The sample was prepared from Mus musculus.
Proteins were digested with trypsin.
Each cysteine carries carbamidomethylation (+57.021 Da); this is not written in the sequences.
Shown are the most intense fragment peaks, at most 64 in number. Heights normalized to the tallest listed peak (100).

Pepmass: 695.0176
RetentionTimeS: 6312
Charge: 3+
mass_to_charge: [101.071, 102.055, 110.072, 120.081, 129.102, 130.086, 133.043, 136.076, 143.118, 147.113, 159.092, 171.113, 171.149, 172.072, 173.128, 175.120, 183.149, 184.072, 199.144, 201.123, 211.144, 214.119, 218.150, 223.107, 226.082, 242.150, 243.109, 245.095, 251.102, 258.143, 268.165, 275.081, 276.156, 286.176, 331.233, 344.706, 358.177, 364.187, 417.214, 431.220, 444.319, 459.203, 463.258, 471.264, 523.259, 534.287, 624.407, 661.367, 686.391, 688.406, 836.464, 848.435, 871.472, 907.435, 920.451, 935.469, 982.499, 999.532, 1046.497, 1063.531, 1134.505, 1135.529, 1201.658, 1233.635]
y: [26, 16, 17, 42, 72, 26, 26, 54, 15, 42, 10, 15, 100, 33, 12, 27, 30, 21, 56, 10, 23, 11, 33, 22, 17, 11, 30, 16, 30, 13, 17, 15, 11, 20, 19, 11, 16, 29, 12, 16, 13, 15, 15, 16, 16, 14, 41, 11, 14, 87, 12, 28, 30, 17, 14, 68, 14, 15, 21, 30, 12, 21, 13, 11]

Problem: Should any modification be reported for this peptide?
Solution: Yes. Modification entry: oxidation on M15.

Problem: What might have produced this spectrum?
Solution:
1. VVSYLAGCGLQSCPM(ox)LLAK (99%)

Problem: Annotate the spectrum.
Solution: 171.149 = a(2), 688.406 = y(6), 129.102 = y(1)-H2O, 935.469 = y(8), 199.144 = b(2), 136.076 = imm Y, 147.113 = y(1), 624.407 = y(6)-CH4SO, 218.150 = y(2), 251.102 = SY internal, 871.472 = y(8)-CH4SO, 1063.531 = y(9), 364.187 = SYL internal, 848.435 = y(7), 133.043 = imm C(cam), 101.071 = imm Q, 130.086 = y(1)-NH3, 223.107 = SY-CO internal, 1046.497 = y(9)-NH3, 286.176 = b(3), 331.233 = y(3), 268.165 = b(3)-H2O, 907.435 = b(9), 358.177 = PM(ox)L internal, 523.259 = y(9)-H2O 2+, 471.264 = PM(ox)LL internal, 245.095 = PM(ox) internal, 275.081 = GCG internal, 463.258 = VSYL internal, 143.118 = GL-CO internal, 459.203 = CGLQ internal, 171.113 = GL internal, 999.532 = y(9)-CH4SO, 444.319 = y(4), 242.150 = LQ internal, 1233.635 = y(11), 344.706 = y(6) 2+, 201.123 = y(2)-NH3

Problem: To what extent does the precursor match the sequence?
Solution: The error is -0.1 ppm, given a calculated m/z of 695.0177.

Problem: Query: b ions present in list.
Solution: b2, b3 and b9.

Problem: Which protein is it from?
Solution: Ryanodine receptor 1 (Ryr1, E9PZQ0), residues 2299 to 2317.

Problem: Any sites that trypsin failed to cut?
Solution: None were missed.